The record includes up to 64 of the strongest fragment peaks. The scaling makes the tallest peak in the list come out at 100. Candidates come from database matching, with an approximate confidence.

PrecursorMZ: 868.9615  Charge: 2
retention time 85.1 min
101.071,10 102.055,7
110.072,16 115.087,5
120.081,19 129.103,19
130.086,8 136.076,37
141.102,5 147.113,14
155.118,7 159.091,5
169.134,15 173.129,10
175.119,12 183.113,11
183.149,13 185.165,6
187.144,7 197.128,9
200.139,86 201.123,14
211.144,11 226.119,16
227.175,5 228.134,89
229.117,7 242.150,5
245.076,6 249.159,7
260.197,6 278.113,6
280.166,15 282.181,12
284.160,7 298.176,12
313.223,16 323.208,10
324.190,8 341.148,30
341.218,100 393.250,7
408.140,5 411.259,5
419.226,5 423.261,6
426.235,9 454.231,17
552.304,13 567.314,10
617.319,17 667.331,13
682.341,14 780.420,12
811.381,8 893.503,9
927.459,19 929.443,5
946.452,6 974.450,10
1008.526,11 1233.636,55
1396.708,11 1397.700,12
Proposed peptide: NLLYPQDILDEYIK (prob. 99%)
PTMs: none; Formula: C81H125N17O25; Matched intensity: 71%; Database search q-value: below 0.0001; From protein: Tuberous sclerosis gene product-1 homolog (Tsc1, Q9U9A9); Protein's organism: Drosophila melanogaster; Precursor neutral mass: 1735.908 Da; Residues whose order the peaks leave open: N1-L2, P5-Q6
Peak labels:
- y1, 147.113
- y2, 260.197
- y3, 423.261
- y4, 552.304
- y5, 667.331
- y6, 780.420
- y7, 893.503
- y8, 1008.526
- y10, 1233.636
- y10²⁺, 617.319
- y11, 1396.708
- b2, 228.134
- b3, 341.218
- y1-H2O, 129.103
- y1-NH3, 130.086
- b3-H2O, 323.208
- b3-NH3, 324.190
- a2, 200.139
- a3, 313.223
- internal DI-CO, 201.123
- internal PQ, 226.119
- internal LL, 227.175
- internal DI, 229.117
- internal DE, 245.076
- internal PQD, 341.148
- internal DEY, 408.140
- internal PQDI, 454.231
- internal PQDIL, 567.314
- internal PQDILD, 682.341
- immonium Q, 101.071
- immonium E, 102.055
- immonium Y, 136.076
- y11 M+1, 1397.700

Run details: Source species: Drosophila melanogaster. The peptides result from digestion with trypsin. Tandem mass spectra were obtained on Q Exactive by means of HCD fragmentation.